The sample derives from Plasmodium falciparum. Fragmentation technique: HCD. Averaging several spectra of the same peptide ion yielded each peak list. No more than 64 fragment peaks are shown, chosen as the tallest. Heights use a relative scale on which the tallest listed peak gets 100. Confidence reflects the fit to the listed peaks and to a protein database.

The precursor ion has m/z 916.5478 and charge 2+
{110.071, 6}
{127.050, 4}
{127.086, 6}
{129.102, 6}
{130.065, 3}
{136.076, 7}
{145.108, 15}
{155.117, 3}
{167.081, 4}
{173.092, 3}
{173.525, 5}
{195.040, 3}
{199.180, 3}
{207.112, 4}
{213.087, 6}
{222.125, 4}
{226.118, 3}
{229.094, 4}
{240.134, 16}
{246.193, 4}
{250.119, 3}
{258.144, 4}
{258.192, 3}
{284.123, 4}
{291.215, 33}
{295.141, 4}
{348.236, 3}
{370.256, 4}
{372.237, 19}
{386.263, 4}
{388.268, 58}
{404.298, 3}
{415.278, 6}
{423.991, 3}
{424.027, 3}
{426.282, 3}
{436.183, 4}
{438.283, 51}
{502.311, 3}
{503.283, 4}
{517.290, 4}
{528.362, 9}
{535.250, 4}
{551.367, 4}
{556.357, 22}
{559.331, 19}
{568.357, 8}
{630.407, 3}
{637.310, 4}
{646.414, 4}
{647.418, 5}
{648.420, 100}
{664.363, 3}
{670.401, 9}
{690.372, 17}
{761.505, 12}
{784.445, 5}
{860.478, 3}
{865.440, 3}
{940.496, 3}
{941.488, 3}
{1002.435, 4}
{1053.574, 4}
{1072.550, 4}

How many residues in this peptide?
Residues: 14.

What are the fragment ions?
291.215: y1 +K(+144.10)
438.283: y2 +F
551.367: y3 +I
648.420: y4 +P
761.505: y5 +I
258.192: b1 +(+144.10)-I
372.237: b2 +N
556.357: b4 +AI
670.401: b5 +N
784.445: b6 +N
630.407: y4-H2O
940.496: b8-H2O
941.488: b8-NH3
1053.574: b9-H2O
415.278: a3
528.362: a4
229.094: int NN
145.108: tag ion

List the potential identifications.
(+144.10)-INAINNSSIIPIFK(+144.10)
Assignment confidence: confident

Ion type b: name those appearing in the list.
b1, b2, b4, b5 and b6.